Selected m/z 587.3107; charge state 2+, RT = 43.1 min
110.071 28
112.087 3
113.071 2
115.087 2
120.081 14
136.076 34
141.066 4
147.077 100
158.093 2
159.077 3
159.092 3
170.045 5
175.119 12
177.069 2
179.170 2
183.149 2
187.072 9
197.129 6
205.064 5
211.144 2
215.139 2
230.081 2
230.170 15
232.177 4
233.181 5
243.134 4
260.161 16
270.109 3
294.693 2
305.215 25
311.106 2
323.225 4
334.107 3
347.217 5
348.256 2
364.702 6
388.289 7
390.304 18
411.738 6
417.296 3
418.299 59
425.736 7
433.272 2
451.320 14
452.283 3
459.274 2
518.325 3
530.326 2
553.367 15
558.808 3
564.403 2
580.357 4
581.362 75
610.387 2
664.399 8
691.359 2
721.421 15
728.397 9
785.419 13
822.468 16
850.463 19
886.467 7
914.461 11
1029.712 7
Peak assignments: 147.077 (y1), 260.161 (y2), 418.299 (b1), 581.362 (b2), 728.397 (b3), 785.419 (b4), 914.461 (b5), 243.134 (y2-NH3), 664.399 (b3-CH4SO), 721.421 (b4-CH4SO), 850.463 (b5-CH4SO), 390.304 (a1), 553.367 (a2), 886.467 (a5), 159.077 (int GE-CO), 177.069 (int M[Oxidation]G-CO), 187.072 (int GE), 205.064 (int M[Oxidation]G), 311.106 (int YM[Oxidation]), 334.107 (int M[Oxidation]GE), 136.076 (Imm-Y), 305.215 (intact tag)
Top candidate: [TMTpro]-LYM[Oxidation]GEIQ
How sure: 0.99
Lower-ranked matches: n/a
Chemical formula: C46[13C]7H85N9[15N]2O16S
Monoisotopic mass: 1172.6072 Da
Precursor mass error: -0.3 ppm
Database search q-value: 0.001
Taxon: Homo sapiens

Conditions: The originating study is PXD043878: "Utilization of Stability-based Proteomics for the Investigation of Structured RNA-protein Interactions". Sample organism: Homo sapiens. The sample: strain: LNCaP; material: nuclear lysate. Enzyme used for proteolysis: trypsin. The peptide ions were fragmented by HCD; the mass spectrometer was Orbitrap Exploris 480.